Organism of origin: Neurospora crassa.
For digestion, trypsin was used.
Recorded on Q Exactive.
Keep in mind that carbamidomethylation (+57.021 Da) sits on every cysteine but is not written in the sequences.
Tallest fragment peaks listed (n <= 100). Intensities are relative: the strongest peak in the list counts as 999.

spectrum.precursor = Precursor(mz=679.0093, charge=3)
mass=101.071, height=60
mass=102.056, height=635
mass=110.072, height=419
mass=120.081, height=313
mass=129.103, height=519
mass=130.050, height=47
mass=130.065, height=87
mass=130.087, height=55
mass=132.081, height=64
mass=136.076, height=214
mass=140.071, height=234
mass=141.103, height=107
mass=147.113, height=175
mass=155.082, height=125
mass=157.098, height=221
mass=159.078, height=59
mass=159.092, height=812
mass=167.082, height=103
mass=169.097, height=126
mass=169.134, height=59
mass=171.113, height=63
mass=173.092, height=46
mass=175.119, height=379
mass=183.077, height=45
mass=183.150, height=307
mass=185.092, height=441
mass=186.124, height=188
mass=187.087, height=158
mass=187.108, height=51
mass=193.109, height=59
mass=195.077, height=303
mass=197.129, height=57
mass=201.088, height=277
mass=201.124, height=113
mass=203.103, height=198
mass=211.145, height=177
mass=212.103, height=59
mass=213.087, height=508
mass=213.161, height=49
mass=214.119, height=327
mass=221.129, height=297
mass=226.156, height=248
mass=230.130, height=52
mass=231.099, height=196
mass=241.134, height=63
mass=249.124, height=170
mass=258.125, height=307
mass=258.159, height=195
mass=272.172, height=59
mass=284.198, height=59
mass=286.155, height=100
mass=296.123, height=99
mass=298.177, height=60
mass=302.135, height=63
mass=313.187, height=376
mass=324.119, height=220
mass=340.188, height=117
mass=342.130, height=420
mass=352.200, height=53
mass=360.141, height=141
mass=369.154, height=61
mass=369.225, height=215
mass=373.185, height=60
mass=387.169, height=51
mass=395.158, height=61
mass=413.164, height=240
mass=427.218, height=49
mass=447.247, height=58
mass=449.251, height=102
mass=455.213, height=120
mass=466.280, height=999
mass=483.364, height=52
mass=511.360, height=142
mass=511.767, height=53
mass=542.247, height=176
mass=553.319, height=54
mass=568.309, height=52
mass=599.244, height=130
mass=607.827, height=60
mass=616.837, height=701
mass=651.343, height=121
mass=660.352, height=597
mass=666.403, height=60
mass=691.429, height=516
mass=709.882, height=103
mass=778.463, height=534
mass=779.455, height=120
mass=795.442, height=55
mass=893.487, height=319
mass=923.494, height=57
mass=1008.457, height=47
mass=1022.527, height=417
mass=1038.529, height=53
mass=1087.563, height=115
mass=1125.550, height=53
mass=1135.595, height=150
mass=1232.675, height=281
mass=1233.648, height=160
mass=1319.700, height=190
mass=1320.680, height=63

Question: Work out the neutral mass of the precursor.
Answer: Taking the proton mass 1.00728 off the m/z and then multiplying by 3 gives 2034.006 Da.

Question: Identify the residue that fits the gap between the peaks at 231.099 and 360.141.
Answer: That is a gap of 129.042, so it matches glutamate (E) (residue mass 129.043).

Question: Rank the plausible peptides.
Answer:
  ETEAWVSPIEDSPKPPPR (99%)

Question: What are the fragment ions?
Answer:
102.056  a1
157.098  internal SP-CO
159.092  immonium W
167.082  internal SP-H2O
169.097  internal VS-H2O
173.092  internal EA-CO
175.119  y1
183.077  internal EA-H2O
183.150  internal PI-CO
185.092  internal SP
187.108  internal VS
201.088  internal EA
203.103  a2
211.145  internal PI
213.087  b2-H2O
226.156  internal PK
230.130  internal AW-CO
231.099  b2
258.125  internal AW
258.159  internal WV-CO
272.172  y2
286.155  internal WV
298.177  internal SPI
302.135  internal TEA
313.187  internal SPK
340.188  internal PIE
342.130  b3-H2O
352.200  y3-NH3
360.141  b3
369.154  internal EAW-H2O
369.225  y3
373.185  internal WVS
387.169  internal EAW
413.164  b4-H2O
427.218  internal SPIE
447.247  y8(2+)
449.251  y4-NH3
455.213  internal PIED
466.280  y4
511.767  y9(2+)
542.247  internal PIEDS
568.309  y10(2+)
599.244  b5-H2O
607.827  y11-H2O(2+)
616.837  y11(2+)
651.343  y12-H2O(2+)
660.352  y12(2+)
691.429  y6
709.882  y13(2+)
778.463  y7
893.487  y8
1022.527  y9
1232.675  y11
1319.700  y12

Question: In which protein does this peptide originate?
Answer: 6-phosphogluconolactonase (ppm-1, Q7RYP0), residues 172 to 189.